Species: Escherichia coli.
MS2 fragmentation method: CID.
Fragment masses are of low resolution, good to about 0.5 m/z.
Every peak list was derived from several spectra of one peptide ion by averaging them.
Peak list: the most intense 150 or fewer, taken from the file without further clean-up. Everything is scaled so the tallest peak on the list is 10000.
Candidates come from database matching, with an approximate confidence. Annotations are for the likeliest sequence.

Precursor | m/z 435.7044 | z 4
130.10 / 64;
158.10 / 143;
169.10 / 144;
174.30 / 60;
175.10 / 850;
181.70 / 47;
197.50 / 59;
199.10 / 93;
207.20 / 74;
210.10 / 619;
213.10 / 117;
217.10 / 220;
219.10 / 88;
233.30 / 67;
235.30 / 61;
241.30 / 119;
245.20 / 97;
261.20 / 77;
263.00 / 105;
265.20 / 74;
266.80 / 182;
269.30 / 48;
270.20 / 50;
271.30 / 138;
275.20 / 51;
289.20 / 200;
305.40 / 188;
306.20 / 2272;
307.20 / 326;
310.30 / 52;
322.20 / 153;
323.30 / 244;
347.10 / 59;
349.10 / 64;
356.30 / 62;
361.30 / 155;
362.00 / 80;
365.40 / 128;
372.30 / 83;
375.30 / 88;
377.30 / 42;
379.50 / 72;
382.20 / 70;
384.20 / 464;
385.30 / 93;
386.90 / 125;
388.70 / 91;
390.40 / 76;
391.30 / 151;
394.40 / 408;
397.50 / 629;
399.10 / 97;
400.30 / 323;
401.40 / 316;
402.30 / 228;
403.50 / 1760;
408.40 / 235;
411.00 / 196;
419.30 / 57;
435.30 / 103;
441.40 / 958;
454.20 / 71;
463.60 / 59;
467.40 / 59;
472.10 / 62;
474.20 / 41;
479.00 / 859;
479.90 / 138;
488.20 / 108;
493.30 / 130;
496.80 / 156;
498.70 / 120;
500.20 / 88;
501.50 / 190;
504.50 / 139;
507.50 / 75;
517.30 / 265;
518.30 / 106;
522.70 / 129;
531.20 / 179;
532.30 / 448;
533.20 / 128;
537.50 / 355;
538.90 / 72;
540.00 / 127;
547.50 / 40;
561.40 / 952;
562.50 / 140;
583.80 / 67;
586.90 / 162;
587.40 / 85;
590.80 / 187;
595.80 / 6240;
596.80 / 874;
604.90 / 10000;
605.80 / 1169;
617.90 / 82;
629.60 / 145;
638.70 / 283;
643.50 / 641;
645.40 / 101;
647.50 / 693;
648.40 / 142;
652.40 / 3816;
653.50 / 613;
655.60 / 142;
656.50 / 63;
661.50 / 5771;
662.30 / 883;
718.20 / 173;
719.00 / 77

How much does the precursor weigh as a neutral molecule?
1738.788 Da = 4 × (m/z − 1.00728).

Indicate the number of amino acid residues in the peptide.
14 residues long.

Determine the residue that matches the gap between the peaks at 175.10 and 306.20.
It works out to 131.10, which fits methionine (M) (residue mass 131.04).

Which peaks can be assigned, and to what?
m/z 175.10: y1 +R
m/z 306.20: y2 +M
m/z 210.10: y3++ +L
m/z 532.30: y4 +L
m/z 400.30: b3 +DFH
m/z 561.40: b9++
m/z 604.90: b10++ +S
m/z 661.50: b11++ +L
m/z 441.40: b11+++
m/z 479.00: b12+++ +L
m/z 289.20: y2-NH3
m/z 595.80: b10-H2O++
m/z 652.40: b11-H2O++
m/z 403.50: b7++ or b10+++
m/z 533.20: y4 iso1

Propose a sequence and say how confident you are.
DFHPDHGWESLLMR, probability 99%